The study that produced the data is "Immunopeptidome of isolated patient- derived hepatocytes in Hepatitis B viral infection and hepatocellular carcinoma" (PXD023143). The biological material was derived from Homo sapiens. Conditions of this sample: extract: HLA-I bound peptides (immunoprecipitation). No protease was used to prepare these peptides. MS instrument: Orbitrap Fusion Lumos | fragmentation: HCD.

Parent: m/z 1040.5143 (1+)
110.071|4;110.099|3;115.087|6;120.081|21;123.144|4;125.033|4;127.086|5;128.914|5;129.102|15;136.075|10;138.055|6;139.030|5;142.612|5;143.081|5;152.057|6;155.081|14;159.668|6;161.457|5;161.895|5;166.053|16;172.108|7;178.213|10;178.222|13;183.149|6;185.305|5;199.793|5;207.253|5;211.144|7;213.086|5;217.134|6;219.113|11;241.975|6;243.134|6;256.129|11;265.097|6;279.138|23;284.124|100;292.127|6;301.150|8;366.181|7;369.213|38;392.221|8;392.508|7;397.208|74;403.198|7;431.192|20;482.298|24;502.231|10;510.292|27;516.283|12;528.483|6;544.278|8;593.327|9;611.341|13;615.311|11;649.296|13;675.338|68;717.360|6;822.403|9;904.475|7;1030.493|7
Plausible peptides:
1. FAFPGEILM[Oxidation] | 0.99
Modifications: oxidation on M9; Calculated mass: 1039.5049 Da; Intensity explained: 52%; Cleavages seen: 5 of 8; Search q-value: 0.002; Source protein: Excitatory amino acid transporter 3 (SLC1A1, P43005); Residues: 52-60; Protein's organism: Homo sapiens; Stretches of unproven order: F1-A2, P4-E6
Peak assignments:
166.053	y1
279.138	y2
392.221	y3
675.338	y6
822.403	y7
219.113	b2
366.181	b3
649.296	b6
611.341	y6-64
284.124	internal-PGE
397.208	internal-PGEI
431.192	internal-FPGE
510.292	internal-PGEIL
120.081	F immonium